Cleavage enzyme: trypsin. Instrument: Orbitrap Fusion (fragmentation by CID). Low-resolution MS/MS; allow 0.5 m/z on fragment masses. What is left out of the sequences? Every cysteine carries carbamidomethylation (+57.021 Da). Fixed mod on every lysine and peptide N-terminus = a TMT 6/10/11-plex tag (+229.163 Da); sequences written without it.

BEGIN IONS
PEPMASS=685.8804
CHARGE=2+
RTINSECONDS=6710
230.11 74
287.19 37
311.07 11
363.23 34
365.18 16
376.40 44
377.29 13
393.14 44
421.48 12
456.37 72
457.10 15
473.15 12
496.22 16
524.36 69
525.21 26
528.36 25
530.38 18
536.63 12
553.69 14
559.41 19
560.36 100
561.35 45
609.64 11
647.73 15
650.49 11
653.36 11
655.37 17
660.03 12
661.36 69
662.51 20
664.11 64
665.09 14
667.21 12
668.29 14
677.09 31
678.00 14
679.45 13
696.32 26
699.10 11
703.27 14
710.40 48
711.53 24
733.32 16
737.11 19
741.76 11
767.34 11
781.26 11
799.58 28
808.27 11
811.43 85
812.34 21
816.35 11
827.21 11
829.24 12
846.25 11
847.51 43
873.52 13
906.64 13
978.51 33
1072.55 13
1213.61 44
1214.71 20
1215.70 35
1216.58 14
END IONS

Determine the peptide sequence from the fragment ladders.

For precursor m/z 685.8804 and charge 2+: neutral mass 1369.746 Da.

The y series goes from the C-terminus, and its starting value is water plus a proton (19.018):
y1 376.40: +357.38 = K(+229.16)
y3 560.36: +183.96 = a gap that may be A + L/I, or P + S (this step gives no order)
y4 661.36: +101.00 = T
y5 847.51: +186.15 = W
y6 978.51: +131.00 = M
What is left from the last y ion to MH+: 392.24 = Y with the terminal +229.16

The b series is read from the N-terminus and starts from a proton (1.007):
b1 393.14: +392.13 = Y with the terminal +229.16
b2 524.36: +131.22 = M
b3 710.40: +186.04 = W
b4 811.43: +101.03 = T
Last b ion to MH+ minus water: 541.31 = an unassigned stretch

These singly charged ions give only part of the sequence: YMWT[gap 183.96]K.

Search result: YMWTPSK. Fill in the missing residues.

PS weighs 184.085, for the gap of 183.96.
The whole peptide comes to 1369.747 Da, against 1369.746 measured.

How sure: 0.98
Peak identities: 376.40 is y1; 560.36 is y3; 661.36 is y4; 847.51 is y5; 978.51 is y6; 393.14 is b1; 524.36 is b2; 710.40 is b3; 811.43 is b4; 365.18 is a1; 496.22 is a2; 677.09 is p-H2O++; 377.29 is y1 isotope; 525.21 is b2 isotope; 561.35 is y3 isotope; 662.51 is y4 isotope; 711.53 is b3 isotope; 812.34 is b4 isotope